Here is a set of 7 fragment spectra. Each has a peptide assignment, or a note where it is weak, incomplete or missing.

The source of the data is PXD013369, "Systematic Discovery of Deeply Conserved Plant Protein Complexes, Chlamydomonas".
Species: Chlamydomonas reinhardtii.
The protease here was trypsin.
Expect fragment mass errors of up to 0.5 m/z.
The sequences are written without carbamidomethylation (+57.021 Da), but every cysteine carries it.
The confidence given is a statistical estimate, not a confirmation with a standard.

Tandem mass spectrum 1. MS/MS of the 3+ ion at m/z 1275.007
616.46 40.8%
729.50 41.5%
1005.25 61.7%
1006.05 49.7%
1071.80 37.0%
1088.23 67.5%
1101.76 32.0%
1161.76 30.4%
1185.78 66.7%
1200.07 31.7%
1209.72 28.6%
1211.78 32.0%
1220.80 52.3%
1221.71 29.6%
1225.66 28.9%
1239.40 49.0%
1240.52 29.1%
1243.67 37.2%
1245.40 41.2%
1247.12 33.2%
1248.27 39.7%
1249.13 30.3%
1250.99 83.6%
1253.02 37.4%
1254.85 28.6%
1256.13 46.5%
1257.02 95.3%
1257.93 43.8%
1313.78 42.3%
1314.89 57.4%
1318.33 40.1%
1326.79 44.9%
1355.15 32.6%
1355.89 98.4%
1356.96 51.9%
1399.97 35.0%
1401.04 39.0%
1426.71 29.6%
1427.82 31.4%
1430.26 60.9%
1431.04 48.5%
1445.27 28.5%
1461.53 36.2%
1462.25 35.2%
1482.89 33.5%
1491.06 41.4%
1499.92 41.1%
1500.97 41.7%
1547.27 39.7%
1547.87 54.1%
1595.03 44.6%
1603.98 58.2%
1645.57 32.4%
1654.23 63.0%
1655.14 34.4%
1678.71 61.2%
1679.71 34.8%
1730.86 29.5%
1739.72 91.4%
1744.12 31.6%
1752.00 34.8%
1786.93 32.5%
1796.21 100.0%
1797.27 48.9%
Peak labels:
616.46	y6
729.50	y7
1071.80	y10
1314.89	y13
1500.97	y15
1744.12	y18
1225.66	b12
1161.76	b24++
1491.06	b31++
1547.27	b32++
1603.98	b33++
1654.23	b34++
1739.72	b36++
1796.21	b37++
1254.85	b26++ or y26-H2O++
1426.71	b30++ or y14-NH3
1730.86	b36-NH3++ or b36-H2O++
Matches:
1) HLVATASPDSFVADLLLASGLGGEGEGGQ[+0.9840]TQLLTGLLGR at M+1 - 0.85
2) other - 0.15
Backbone bonds with an ion: 11 of 38; Order not shown by the fragments: H1-V12, A13-L21, G22-E24, G25-E26, G27-Q29, T30-Q31, G35-L36, G38-R39

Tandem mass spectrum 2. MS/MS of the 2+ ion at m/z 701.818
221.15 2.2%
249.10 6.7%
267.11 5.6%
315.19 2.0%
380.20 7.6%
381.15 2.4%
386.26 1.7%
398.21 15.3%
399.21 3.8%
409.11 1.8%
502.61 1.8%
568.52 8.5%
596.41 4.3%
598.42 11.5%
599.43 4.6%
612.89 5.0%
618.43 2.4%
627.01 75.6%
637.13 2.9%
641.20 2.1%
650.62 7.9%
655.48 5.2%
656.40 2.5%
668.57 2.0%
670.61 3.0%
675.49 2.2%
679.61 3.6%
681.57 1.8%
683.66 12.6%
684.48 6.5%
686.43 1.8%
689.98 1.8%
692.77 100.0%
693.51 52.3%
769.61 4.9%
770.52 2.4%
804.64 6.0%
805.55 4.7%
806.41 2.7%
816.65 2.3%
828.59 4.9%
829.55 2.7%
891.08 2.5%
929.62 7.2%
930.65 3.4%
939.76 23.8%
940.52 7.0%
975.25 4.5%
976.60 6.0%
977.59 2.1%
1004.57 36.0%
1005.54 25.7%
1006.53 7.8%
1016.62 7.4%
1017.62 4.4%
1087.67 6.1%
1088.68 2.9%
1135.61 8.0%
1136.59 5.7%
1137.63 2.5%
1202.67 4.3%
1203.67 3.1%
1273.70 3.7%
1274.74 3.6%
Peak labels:
618.43	y5
1004.57	y8
1135.61	y9
568.52	y9++
267.11	b2
398.21	b3
386.26	y3-H2O
249.10	b2-H2O
380.20	b3-H2O
692.77	prec-H2O++
399.21	b3 isotope
1005.54	y8 isotope
1136.59	y9 isotope
Matches:
1) EHMPCETIQTR at M+1 - 0.99
Backbone bonds with an ion: 3 of 10; Order not shown by the fragments: E1-H2, P4-E6, T7-R11

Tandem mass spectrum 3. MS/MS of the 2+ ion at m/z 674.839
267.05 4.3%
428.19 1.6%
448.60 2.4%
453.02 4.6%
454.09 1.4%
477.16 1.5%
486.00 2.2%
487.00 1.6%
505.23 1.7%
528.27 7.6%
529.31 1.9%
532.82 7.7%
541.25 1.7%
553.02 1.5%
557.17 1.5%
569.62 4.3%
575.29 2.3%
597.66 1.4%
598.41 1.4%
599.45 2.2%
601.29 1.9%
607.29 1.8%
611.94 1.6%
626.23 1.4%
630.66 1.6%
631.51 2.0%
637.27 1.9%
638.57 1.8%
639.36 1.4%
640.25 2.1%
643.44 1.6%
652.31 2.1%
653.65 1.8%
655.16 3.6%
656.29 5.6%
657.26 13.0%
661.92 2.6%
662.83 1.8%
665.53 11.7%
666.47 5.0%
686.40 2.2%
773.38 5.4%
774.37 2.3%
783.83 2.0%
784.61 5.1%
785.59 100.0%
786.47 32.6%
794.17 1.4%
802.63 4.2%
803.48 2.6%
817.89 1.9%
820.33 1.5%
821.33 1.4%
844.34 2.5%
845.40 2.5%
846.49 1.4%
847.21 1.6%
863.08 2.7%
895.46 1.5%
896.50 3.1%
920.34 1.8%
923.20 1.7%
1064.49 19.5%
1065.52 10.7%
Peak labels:
528.27	y6
599.45	y7
686.40	y8
773.38	y9
844.34	y10
575.29	b6
665.53	prec-H2O++
529.31	y6 isotope
774.37	y9 isotope
Matches:
1) EGGFLASSAPGAAGR at M+1 - 0.85
2) other - 0.15
Backbone bonds with an ion: 5 of 14; Order not shown by the fragments: E1-L5, P10-R15

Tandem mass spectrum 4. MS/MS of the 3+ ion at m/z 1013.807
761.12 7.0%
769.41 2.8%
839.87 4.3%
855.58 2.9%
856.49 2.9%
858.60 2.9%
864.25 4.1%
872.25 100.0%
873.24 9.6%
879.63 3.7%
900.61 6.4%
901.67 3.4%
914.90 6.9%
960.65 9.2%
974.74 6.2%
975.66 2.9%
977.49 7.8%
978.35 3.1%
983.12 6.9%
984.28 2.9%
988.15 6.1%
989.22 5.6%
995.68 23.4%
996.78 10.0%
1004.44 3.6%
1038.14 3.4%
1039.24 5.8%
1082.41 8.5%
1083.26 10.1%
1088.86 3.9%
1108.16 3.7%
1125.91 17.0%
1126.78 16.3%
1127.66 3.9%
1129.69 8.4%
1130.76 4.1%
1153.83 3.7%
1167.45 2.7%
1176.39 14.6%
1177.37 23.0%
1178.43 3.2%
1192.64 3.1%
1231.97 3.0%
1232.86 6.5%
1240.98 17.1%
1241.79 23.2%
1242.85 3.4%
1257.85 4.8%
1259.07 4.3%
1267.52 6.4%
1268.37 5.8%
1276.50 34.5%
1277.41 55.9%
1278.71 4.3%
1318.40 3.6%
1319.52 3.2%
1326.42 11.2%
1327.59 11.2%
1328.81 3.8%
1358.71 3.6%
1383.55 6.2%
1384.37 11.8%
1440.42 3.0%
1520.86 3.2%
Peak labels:
988.15	y17++
1082.41	y19++
1125.91	y20++
1176.39	y21++
1276.50	y23++
769.41	b8-H2O
Matches:
1) SALDVAETSSTFLDDEDDGPKPHELYGK at M+3 - 0.80
2) other - 0.20

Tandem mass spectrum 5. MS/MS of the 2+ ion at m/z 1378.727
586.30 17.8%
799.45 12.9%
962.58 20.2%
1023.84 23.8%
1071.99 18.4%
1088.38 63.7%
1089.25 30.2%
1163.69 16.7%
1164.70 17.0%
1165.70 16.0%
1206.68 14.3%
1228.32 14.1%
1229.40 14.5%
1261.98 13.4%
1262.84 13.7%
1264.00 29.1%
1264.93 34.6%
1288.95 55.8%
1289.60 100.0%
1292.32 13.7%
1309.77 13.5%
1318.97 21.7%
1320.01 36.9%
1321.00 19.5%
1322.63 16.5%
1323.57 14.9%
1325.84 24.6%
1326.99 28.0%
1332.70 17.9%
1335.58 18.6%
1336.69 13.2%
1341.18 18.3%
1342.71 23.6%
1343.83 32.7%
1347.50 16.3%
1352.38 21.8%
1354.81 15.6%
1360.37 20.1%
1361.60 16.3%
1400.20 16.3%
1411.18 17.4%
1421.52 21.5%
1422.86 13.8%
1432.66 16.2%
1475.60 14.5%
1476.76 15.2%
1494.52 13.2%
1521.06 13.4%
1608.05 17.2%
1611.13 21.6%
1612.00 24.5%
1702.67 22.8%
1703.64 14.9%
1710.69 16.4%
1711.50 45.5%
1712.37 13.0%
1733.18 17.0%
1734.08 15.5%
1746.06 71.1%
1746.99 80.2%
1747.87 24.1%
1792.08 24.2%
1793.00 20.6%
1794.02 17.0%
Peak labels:
586.30	y6
799.45	y8
962.58	y9
1206.68	y11
1320.01	y12
1432.66	y13
1746.06	y16
1023.84	y19++
1229.40	y23++
1264.93	y24++
1321.00	y12 isotope
1746.99	y16 isotope
Matches:
1) NLAVQALNSVPESLLMLYNVGPGAER at M+1 - 0.70
2) other - 0.30

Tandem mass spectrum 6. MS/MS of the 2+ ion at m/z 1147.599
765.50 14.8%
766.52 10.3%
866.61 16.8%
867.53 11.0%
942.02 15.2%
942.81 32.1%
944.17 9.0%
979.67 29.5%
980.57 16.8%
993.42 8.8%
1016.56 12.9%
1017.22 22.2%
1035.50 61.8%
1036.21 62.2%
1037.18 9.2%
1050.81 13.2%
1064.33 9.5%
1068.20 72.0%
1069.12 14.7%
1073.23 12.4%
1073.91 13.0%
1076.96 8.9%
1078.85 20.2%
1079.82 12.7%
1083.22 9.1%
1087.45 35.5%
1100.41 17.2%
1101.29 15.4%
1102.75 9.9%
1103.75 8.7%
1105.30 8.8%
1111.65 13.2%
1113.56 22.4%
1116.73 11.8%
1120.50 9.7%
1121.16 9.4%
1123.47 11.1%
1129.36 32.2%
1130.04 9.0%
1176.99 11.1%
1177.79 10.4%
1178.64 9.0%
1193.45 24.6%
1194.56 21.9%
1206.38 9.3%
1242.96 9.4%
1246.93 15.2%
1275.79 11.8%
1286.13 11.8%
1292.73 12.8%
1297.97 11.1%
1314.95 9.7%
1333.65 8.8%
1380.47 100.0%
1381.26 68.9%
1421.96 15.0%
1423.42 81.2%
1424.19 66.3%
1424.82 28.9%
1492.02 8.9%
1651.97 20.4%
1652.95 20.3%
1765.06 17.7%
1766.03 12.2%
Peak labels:
765.50	y7
866.61	y8
979.67	y9
1078.85	y10
1177.79	y11
1292.73	y12
1492.02	y14
1651.97	y15
1765.06	y16
1116.73	b11
1275.79	y12-NH3
867.53	y8 isotope
980.57	y9 isotope
1079.82	y10 isotope
1178.64	y11 isotope
1652.95	y15 isotope
1766.03	y16 isotope
Matches:
1) SSSPAVLCAQDVVLTSYAVLGR at M+1 - 0.90
Backbone bonds with an ion: 9 of 21; Order not shown by the fragments: S1-V6, A9-Q10, S16-R22

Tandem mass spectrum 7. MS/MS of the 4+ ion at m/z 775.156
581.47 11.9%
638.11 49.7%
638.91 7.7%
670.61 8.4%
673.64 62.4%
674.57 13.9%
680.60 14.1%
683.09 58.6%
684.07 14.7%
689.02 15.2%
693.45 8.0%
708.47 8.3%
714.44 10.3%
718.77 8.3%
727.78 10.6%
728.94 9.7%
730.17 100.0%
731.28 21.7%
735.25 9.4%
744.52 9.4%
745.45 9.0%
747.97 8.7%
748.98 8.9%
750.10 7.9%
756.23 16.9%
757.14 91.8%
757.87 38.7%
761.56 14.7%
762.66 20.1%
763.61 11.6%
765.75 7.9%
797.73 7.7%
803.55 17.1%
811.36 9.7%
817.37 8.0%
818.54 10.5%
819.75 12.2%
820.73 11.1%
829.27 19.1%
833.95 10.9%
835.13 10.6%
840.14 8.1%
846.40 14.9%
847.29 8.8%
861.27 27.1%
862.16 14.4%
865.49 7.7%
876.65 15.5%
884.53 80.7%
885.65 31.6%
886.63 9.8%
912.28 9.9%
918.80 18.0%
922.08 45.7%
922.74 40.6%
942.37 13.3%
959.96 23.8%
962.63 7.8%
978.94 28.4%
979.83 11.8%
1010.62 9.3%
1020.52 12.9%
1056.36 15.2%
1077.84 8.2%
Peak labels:
638.11	y10++
673.64	y11++
730.17	y12++
861.27	y14++
918.80	y15++
884.53	y22+++
922.08	y23+++
1020.52	b9
689.02	b12++
876.65	b15++
912.28	b16++
817.37	y6-H2O
Matches:
1) YGLLNESQDKLDYVLALTPQDFLERR at M+1 - 0.98
Backbone bonds with an ion: 8 of 25; Order not shown by the fragments: Y1-L3, N5-D9, K10-L11, Y13-V14, L17-R26